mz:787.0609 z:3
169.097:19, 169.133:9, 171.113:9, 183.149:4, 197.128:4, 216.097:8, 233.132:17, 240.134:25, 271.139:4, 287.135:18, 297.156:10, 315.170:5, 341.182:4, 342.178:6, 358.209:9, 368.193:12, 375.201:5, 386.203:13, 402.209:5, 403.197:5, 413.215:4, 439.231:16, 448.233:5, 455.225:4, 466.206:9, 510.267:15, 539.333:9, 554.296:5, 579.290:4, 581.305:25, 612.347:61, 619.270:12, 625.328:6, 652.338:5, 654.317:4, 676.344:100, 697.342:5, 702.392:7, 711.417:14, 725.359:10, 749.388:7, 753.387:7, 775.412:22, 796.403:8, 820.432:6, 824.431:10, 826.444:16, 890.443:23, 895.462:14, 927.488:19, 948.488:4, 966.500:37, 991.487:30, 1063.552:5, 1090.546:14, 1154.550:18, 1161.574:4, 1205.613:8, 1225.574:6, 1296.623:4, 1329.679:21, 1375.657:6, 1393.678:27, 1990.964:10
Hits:
1. AVSGAPAAGAAAAPAAYTDVPISGM[Oxidation]R: 99%
Error: -1.2 ppm
From protein: Acetyltransferase component of pyruvate dehydrogenase complex (SMACR_09047, A0A8S8ZK53)
Protein's organism: Sordaria macrospora
Neutral mass: 2358.161 Da
Residues the ladder does not order: A1-V2, S3-G4, P6-A7, G9-A10, S23-R26
Peak identities: y4 at 466.206, y5 at 579.290, y6 at 676.344, y7 at 775.412, y8 at 890.443, y9 at 991.487, y10 at 1154.550, y12 at 1296.623, y13 at 1393.678, y13^2+ at 697.342, b2 at 171.113, b4 at 315.170, b5 at 386.203, b7 at 554.296, b8 at 625.328, b10 at 753.387, b11 at 824.431, b12 at 895.462, b13 at 966.500, b14 at 1063.552, y4-64 at 402.209, y6-64 at 612.347, y7-64 at 711.417, y8-64 at 826.444, y9-64 at 927.488, y10-64 at 1090.546, y13-64 at 1329.679, y13-18 at 1375.657, b3-18 at 240.134, b4-18 at 297.156, b5-18 at 368.193, b13-18 at 948.488, a5 at 358.209, internal-AP at 169.097, internal-VP-28 at 169.133, internal-VP at 197.128, internal-SGA at 216.097, internal-AAGA at 271.139, internal-PAAY at 403.197, internal-PAAGAA at 439.231, internal-PAAYTD at 619.270

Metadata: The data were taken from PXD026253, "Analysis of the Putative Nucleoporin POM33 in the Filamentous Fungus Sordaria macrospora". The biological material was derived from Sordaria macrospora. The enzyme used for digestion was trypsin. Acquired on Q Exactive HF. Fragments with a clear isotope pattern were recalculated as singly charged ions.